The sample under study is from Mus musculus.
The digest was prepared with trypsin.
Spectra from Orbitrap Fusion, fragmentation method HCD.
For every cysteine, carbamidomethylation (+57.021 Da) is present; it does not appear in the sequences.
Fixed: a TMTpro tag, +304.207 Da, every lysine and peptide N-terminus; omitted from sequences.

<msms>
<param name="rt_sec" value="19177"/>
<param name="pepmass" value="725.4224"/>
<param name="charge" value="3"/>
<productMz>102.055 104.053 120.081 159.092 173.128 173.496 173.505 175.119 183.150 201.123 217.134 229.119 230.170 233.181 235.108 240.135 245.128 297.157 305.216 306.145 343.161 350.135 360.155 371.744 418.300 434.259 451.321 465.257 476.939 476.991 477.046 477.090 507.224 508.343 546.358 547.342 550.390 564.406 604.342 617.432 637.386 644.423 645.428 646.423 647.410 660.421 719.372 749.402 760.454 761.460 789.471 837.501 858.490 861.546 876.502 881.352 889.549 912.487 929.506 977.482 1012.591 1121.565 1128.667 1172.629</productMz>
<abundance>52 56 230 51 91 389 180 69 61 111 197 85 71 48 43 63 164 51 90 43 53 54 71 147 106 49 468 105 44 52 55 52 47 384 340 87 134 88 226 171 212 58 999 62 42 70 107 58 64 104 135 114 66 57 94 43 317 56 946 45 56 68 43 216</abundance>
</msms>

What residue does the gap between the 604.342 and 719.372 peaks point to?
Peak-to-peak difference 115.030; matches aspartate (D), residue mass 115.027.

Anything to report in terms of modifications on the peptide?
No modifications to list.

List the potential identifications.
LAGVPFLGSVPLDSQLTR
Certainty: 99%

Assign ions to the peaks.
imm F at 120.08, y(1) at 175.12, int(LD-CO) at 201.12, int(PF-CO) at 217.13, int(LD) at 229.12, int(PF) at 245.13, whole tag at 305.22, b(1) at 418.30, y(8)^2+ at 465.26, b(3) at 546.36, y(5) at 604.34, a(4) at 617.43, b(4) at 645.43, y(6) at 719.37, b(6) at 889.55, y(8)-NH3 at 912.49, y(8) at 929.51, b(9)-H2O at 1128.67, y(11) at 1172.63

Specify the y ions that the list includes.
y1, y5, y6, y8 and y11.

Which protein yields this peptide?
Cytosolic Fe-S cluster assembly factor NUBP2 (Nubp2, Q9R061), residues 221 to 238.